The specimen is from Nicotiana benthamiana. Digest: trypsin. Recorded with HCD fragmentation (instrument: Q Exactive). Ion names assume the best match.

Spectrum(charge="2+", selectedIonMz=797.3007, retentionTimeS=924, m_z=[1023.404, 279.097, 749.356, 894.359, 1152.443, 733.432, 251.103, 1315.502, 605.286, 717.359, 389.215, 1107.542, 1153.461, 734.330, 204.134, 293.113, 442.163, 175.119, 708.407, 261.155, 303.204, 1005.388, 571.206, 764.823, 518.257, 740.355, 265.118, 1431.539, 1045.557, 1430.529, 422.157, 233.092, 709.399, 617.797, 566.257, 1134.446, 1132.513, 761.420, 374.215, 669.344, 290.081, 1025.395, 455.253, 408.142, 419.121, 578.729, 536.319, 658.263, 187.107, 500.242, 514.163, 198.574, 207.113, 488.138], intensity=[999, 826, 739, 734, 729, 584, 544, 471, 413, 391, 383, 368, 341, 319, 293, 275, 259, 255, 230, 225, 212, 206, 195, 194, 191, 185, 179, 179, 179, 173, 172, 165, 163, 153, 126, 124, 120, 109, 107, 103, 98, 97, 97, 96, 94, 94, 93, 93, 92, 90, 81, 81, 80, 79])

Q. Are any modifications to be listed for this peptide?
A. Yes, it bears carbamidomethylation on C6.

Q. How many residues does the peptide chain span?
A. A total of 13 residues.

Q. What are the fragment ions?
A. y2 261.155 | y4 389.215 | y5 518.257 | y6 605.286 | y7 734.330 | y8 894.359 | y9 1023.404 | y10 1152.443 | y11 1315.502 | y11(2+) 658.263 | y12 1430.529 | b2 279.097 | b3 442.163 | b4 571.206 | y5-18 500.242 | y9-18 1005.388 | y10-18 1134.446 | a2 251.103 | internal YE-28 265.118 | internal EC(cam) 290.081 | internal YE 293.113 | internal DYE 408.142 | internal EEC(cam) 419.121 | internal YEE 422.157 | y12+i 1431.539

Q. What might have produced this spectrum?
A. YDYEEC(cam)ESEGANK
Match confidence: confident, 99%